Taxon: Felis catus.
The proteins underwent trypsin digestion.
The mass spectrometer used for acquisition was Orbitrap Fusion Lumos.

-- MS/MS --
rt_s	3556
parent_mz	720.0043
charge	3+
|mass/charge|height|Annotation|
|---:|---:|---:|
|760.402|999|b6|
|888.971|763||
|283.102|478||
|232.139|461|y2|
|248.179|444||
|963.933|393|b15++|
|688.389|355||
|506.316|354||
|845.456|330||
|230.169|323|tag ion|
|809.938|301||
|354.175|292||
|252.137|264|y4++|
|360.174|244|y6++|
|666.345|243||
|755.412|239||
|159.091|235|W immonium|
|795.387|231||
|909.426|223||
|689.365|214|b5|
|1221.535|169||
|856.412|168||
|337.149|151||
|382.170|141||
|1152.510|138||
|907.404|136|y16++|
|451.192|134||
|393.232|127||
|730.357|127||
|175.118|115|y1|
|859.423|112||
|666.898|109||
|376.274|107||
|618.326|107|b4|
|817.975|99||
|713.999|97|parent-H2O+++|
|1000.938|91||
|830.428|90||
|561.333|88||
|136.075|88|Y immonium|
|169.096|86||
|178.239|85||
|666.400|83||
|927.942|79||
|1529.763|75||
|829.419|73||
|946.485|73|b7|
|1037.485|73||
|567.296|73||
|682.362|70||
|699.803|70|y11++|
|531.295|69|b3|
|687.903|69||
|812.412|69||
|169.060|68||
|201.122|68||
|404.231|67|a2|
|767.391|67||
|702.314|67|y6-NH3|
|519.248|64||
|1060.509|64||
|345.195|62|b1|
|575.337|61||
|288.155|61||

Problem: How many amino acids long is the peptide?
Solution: The peptide has 17 residues.

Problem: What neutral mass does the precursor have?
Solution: By the relation M = (m/z − 1.00728) × 3, M is 2156.991 Da.

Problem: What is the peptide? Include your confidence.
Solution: [TMT6plex]-DSVSAAWNTYDTDRDGR, 99%

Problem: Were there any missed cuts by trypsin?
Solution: The enzyme failed to cut after R14, giving a count of 1.

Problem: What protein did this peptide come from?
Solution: EF-hand domain-containing protein (RCN3, A0ABI7ZP81), residues 116 to 132.

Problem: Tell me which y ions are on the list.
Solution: y1, y2, y4, y6, y11 and y16.